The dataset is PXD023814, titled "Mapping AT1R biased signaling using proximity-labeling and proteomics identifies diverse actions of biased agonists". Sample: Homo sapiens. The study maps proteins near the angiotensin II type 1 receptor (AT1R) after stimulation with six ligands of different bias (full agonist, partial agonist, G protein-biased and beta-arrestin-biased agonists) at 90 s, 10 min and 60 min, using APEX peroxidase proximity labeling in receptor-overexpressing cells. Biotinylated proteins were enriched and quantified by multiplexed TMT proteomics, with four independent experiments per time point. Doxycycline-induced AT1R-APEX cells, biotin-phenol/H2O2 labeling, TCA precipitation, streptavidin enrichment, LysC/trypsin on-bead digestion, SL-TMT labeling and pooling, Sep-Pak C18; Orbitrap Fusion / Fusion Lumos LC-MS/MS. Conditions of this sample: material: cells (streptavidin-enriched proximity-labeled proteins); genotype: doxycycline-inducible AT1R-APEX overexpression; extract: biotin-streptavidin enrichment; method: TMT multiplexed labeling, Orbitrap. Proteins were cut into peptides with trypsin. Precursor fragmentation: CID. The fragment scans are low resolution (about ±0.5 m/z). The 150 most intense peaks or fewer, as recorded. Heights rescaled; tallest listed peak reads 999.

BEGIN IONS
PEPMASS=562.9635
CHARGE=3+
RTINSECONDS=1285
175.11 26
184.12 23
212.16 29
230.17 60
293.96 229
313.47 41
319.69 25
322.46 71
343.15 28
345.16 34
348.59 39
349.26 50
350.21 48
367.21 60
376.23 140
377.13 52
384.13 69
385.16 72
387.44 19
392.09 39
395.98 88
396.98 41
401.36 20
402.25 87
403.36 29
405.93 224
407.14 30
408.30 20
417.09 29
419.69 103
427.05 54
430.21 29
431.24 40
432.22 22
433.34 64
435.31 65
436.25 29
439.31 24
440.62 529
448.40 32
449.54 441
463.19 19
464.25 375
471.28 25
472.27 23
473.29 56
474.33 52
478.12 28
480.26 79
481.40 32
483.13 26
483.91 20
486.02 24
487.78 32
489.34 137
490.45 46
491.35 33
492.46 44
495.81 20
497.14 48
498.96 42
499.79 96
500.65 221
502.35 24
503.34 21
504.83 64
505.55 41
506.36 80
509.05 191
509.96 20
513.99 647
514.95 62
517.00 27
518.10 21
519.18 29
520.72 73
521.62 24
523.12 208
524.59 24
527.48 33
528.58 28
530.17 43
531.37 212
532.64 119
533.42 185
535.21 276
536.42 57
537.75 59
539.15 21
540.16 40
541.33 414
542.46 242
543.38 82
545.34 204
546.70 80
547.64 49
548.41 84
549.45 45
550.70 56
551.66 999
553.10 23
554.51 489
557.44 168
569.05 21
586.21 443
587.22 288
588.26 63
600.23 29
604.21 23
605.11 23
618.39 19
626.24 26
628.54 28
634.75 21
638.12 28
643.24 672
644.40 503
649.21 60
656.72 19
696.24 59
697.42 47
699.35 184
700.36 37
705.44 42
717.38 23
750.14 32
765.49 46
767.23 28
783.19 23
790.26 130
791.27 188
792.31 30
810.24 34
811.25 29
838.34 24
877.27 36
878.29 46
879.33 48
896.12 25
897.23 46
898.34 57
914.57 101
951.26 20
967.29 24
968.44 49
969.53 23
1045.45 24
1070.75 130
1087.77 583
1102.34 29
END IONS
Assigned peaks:
- 175.11: y1
- 345.16: y3
- 402.25: y4
- 489.34: y5
- 586.21: y6
- 293.96: y6²⁺
- 790.26: y8
- 395.98: y8²⁺
- 367.21: b1
- 480.26: b2
- 405.93: b5²⁺
- 449.54: b6²⁺
- 523.12: b7²⁺
- 551.66: b8²⁺
- 513.99: b7-H2O²⁺
- 643.24: y7 or b10²⁺
- 403.36: y4 isotope
- 481.40: b2 isotope
- 490.45: y5 isotope
First choice: [TMT6plex]-HISENSFGPSGGLR - 99%
Modifications: a TMT 6/10/11-plex tag on the N-terminus
Chemical formula: C70[13C]4H116N21[15N]O23
Mass error: -0.1 ppm
Bond coverage: 10 of 13
Protein: Tyrosine-protein phosphatase non-receptor type 13 (PTPN13, Q12923)
Position in protein: 1227-1240